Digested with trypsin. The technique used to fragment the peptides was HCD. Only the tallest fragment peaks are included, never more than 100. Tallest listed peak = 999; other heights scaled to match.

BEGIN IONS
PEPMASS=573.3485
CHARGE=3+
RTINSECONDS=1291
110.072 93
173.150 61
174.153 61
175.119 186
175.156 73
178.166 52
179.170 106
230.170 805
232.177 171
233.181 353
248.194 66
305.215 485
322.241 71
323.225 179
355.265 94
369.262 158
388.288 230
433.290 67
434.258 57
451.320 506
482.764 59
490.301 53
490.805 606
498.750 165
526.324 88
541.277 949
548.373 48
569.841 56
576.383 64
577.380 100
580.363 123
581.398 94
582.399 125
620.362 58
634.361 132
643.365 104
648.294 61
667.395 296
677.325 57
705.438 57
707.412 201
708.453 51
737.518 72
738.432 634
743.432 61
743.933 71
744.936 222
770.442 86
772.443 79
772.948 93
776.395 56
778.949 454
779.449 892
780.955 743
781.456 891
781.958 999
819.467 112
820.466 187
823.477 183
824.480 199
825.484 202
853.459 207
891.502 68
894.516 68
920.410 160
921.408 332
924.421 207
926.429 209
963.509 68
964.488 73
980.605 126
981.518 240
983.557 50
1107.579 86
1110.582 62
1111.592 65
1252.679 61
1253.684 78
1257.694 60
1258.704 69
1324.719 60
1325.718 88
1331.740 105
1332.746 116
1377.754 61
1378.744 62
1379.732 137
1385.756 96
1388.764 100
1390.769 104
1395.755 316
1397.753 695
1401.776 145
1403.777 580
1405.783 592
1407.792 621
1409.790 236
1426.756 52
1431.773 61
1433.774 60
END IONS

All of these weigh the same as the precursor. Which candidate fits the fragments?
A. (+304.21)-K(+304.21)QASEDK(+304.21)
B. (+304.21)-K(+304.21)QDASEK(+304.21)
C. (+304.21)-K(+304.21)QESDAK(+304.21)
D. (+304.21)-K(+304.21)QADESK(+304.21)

Best fit: B

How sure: 99%
Fragment assignments:
  738.432 y4
  490.805 b3(2+)
  451.320 y1
  305.215 tag ion
  667.395 y3
  981.518 y6
  853.459 y5
  369.262 b1(2+)
  634.361 b6(2+)
  980.605 b3
  580.363 y2
  526.324 b4(2+)
  964.488 y6-NH3
  737.518 b1
  963.509 y6-H2O
  433.290 b2(2+)
  569.841 b5(2+)